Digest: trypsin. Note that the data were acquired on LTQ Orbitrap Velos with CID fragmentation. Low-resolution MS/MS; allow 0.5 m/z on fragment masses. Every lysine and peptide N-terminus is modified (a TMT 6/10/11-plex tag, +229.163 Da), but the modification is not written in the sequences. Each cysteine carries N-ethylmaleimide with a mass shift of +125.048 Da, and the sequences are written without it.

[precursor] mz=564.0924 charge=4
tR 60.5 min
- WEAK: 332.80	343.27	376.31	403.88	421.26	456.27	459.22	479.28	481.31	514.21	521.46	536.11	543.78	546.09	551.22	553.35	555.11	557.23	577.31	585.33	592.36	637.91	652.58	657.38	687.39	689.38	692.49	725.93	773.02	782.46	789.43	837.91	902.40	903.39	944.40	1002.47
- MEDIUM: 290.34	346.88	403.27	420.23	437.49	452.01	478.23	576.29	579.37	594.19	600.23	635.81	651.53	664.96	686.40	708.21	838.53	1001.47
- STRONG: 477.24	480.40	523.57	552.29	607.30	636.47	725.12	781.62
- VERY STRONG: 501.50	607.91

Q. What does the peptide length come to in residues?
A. Number of residues: 15.

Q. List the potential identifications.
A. LHVLLFKEETEIPAR, 0.99

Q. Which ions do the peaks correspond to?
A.
y4	456.27
y5	585.33
y6	686.40
y8	944.40
y9^2	651.53
y10^2	725.12
y11^2	781.62
y12^2	837.91
b2	480.40
b3	579.37
b3^2	290.34
b4	692.49
b4^2	346.88
b5^2	403.27
b6^2	477.24
b7^3	437.49
b9^3	523.57
b11^3	600.23
y3 or b1	343.27
b2 isotope	481.31
y6 isotope	687.39

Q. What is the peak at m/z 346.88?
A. m/z 346.88: b4^2, the first 4 residues (LHVL), charge 2+.